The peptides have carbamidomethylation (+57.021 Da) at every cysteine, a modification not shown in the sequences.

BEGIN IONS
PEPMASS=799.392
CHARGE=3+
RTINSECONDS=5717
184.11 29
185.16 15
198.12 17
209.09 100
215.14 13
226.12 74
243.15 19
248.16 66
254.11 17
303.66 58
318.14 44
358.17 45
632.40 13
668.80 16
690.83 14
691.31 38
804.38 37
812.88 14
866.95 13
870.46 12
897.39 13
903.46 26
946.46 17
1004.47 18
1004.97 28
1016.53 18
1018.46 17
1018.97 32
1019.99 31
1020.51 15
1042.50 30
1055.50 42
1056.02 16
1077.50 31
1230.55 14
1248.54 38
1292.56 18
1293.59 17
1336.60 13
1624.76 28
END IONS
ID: NKDFDAIVIPGYYTETGLITK + a calcium ion in place of two protons (+37.947 Da) (site open), 0.90
Protein match: ABC transporter substrate-binding protein (IGS65_000420, A0AAX1K2I9)
Protein positions: 230-250
Measured neutral mass: 2395.154 Da
What each peak is:
ion	m/z
y2	248.16
y6	632.40
y12^2+	690.83
y17^2+	946.46
y18^2+	1019.99
y19^2+	1077.50
b2	243.15
b3	358.17
b6	691.31
b7	804.38
b8	903.46
b9	1016.53
b18^2+	1018.46
b2-NH3	226.12
internal PGY	318.14
b18^2+ isotope	1018.97

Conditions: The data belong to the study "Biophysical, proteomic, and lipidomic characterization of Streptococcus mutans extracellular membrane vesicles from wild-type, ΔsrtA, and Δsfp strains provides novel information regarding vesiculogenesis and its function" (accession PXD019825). The biological source of the sample is Streptococcus mutans serotype C. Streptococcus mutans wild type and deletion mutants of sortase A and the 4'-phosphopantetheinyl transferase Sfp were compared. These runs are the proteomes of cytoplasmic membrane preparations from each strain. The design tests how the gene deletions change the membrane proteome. Experimental condition: material: cytoplasmic membrane; medium: Terleckyj defined medium; genotype: wild type. The proteins were cleaved with trypsin. Instrument = Q Exactive HF.